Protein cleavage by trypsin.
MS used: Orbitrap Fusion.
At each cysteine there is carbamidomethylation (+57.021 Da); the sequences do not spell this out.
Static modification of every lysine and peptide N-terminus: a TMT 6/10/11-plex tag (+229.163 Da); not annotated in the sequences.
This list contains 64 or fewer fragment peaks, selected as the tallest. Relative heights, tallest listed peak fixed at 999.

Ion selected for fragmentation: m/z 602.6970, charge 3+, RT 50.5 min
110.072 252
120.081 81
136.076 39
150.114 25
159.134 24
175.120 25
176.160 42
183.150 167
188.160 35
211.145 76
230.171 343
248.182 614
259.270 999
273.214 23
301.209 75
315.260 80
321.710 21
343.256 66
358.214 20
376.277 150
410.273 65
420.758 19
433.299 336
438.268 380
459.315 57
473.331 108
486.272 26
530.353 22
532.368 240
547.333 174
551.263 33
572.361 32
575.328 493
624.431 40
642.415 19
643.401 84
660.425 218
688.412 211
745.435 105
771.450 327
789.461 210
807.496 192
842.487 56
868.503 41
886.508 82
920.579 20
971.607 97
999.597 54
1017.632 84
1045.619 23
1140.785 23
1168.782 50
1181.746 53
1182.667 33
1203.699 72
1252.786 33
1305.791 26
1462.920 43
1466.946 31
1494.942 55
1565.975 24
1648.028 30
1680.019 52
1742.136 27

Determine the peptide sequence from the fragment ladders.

Since the precursor at m/z 602.6970 has charge 3+, its neutral mass is 1805.069 Da.

y series, read from the C-terminus, beginning at water plus a proton (19.018):
y1 376.277: +357.259 = K(+229.16)
y2 433.299: +57.022 = G
y3 532.368: +99.069 = V
y4 660.425: +128.057 = Q
y5 807.496: +147.071 = F
y6 920.579: +113.083 = L/I
y7 1017.632: +97.053 = P
End of the y ladder to MH+: 788.44 = an unread stretch

From a start of one proton (1.007), the b ions read from the N-terminal end:
b1 301.209: +300.202 = A with the terminal +229.16
b2 438.268: +137.059 = H
b3 575.328: +137.060 = H
b4 688.412: +113.084 = L/I
b5 789.461: +101.049 = T
b6 886.508: +97.047 = P
b7 999.597: +113.089 = L/I

The peptide matched here is AHHLTPIFQVGK; its mass is calculated as 1805.072 Da. The masses do not tell L from I, so that choice is not read from the ladders.

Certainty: firm
Labelled peaks: 376.277 = y1 | 433.299 = y2 | 532.368 = y3 | 660.425 = y4 | 807.496 = y5 | 920.579 = y6 | 1017.632 = y7 | 301.209 = b1 | 438.268 = b2 | 575.328 = b3 | 688.412 = b4 | 789.461 = b5 | 886.508 = b6 | 999.597 = b7 | 642.415 = y4-H2O | 643.401 = y4-NH3 | 771.450 = b5-H2O | 868.503 = b6-H2O | 273.214 = a1 | 410.273 = a2 | 547.333 = a3 | 971.607 = a7 | 183.150 = int. PI-CO | 211.145 = int. PI | 358.214 = int. PIF | 486.272 = int. PIFQ | 110.072 = immonium H | 120.081 = immonium F | 230.171 = tag ion